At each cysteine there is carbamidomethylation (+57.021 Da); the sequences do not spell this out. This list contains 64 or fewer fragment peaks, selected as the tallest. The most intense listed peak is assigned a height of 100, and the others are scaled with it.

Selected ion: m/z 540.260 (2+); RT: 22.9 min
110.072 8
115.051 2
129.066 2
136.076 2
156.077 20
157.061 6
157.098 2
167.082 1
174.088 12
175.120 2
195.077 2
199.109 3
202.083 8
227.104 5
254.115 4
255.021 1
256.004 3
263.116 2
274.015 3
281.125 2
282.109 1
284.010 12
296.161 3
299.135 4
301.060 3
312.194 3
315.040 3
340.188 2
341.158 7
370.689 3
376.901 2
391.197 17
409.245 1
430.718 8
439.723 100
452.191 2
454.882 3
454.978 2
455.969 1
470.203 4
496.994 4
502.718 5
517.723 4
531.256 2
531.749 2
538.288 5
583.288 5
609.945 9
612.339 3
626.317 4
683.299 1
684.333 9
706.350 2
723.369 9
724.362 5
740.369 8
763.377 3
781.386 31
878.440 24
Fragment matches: 156.077 y_1 +H, 341.158 y_3 +GQ, 470.203 y_4 +E, 583.288 y_5 +L, 684.333 y_6 +T, 781.386 y_7 +P, 391.197 y_7++, 878.440 y_8 +P, 439.723 y_8++, 202.083 b_2 +NS, 299.135 b_3 +P, 452.191 y_4-H2O, 763.377 y_7-H2O, 430.718 y_8-H2O++, 281.125 b_3-H2O, 282.109 b_3-NH3, 174.088 a_2, 531.256 prec-H2O++, 531.749 prec-NH3++, 199.109 int. PT, 296.161 int. PPT, 312.194 int. PTL, 409.245 int. PPTL, 538.288 int. PPTLE, 626.317 int. PTLEGQ, 110.072 Imm-H
Best candidate: NSPPTLEGQH (confidence 99%)
Intensity explained: 70%
Protein match: Serine/threonine-protein kinase 25 (STK25, O00506)
Neutral mass: 1078.505 Da
Order not shown by the fragments: N1-S2, G8-Q9

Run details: Sample from Homo sapiens. Fragmentation was done with HCD.